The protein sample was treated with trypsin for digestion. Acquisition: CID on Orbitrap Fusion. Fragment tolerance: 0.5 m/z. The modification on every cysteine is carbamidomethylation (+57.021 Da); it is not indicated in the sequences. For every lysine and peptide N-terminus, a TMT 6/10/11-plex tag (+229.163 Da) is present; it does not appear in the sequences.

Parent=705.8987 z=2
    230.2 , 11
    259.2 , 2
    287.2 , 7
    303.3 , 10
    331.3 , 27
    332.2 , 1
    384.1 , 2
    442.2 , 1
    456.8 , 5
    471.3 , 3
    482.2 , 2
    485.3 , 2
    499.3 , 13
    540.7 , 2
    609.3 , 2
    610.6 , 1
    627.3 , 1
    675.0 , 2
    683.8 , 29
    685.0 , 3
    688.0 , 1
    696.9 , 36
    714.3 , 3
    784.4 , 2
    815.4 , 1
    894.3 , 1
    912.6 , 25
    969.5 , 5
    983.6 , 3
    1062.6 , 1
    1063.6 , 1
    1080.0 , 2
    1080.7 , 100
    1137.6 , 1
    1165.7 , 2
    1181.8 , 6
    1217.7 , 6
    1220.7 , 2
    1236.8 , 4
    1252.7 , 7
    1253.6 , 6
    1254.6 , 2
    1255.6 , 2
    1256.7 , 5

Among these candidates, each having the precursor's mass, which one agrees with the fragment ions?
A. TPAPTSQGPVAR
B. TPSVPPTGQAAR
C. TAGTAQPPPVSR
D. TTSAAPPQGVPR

Answer: A (TPAPTSQGPVAR).

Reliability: very strong, 99%
Explained peaks: 456.8 is y_9 2+, 983.6 is y_10, 1080.7 is y_11, 331.3 is b_1, 969.5 is b_8, 1165.7 is b_10, 1236.8 is b_11, 609.3 is y_6-H2O, 303.3 is a_1, 471.3 is a_3, 499.3 is y_5 or b_3, 912.6 is y_9 or b_7, 696.9 is precursor-H2O 2+